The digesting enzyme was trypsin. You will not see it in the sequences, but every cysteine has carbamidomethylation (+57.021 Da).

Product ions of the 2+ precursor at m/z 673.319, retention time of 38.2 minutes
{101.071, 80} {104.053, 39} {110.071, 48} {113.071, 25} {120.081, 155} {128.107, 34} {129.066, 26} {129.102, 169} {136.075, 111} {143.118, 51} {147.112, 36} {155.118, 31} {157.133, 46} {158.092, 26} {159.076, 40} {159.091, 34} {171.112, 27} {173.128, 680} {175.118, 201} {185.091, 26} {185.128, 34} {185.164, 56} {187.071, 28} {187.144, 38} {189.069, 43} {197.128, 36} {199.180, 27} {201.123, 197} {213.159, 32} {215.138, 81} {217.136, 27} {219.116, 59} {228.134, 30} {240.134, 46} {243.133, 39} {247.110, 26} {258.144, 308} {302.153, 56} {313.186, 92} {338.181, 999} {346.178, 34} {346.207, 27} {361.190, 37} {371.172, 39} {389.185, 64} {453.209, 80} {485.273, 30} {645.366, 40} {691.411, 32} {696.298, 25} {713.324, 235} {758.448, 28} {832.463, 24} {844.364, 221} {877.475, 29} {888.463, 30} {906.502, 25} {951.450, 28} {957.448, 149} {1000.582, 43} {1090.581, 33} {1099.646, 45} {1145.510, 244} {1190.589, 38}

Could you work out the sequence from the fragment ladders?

At charge 2+, a precursor m/z of 673.319 gives a neutral mass of 1344.623 Da.

y ions read from the C-terminal end; the starting point is water plus a proton (19.018):
y1 175.118: +156.100 = R
y2 338.181: +163.063 = Y
y3 453.209: +115.028 = perhaps D
y5 713.324: +260.115 = possibly L/I + M(+15.99), or P + Y
y6 844.364: +131.040 = M
y7 957.448: +113.084 = L/I
y9 1145.510: +188.062 = possibly G + M, or S + T
Whole peptide (MH+) minus the last y ion: 200.12 = possibly L/I + S, or T + V

The b ladder begins at 1.007 (a proton) and is read from the N-terminus:
b2 201.123: +200.116 = possibly L/I + S, or T + V
b3 258.144: +57.021 = G
b4 389.185: +131.041 = M

What the steps support is (200.116 Da)GMLM(260.115 Da)(115.028 Da)YR; they leave the rest open. L stands for leucine or isoleucine, which have the same mass.

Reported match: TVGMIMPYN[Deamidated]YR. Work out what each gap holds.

200.116 Da is TV, whose residues add up to 200.116.
260.115 Da is PY, whose residues add up to 260.116.
115.028 Da is N[Deamidated], whose residues add up to 115.027.
Total: 1344.621 Da calculated, 1344.623 Da from the precursor.

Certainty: confident, 99%
Peak annotations: y2 at 338.181 | a2 at 173.128 | b3 at 258.144 | y9 at 1145.510 | y5 at 713.324 | y6 at 844.364 | y1 at 175.118 | b2 at 201.123 | y7 at 957.448 | immonium Y at 136.075 | y3 at 453.209 | b4 at 389.185 | int GMI at 302.153 | b3-H2O at 240.134 | int GM at 189.069 | b4-H2O at 371.172 | immonium M at 104.053 | a4 at 361.190 | y1-NH3 at 158.092 | y5-NH3 at 696.298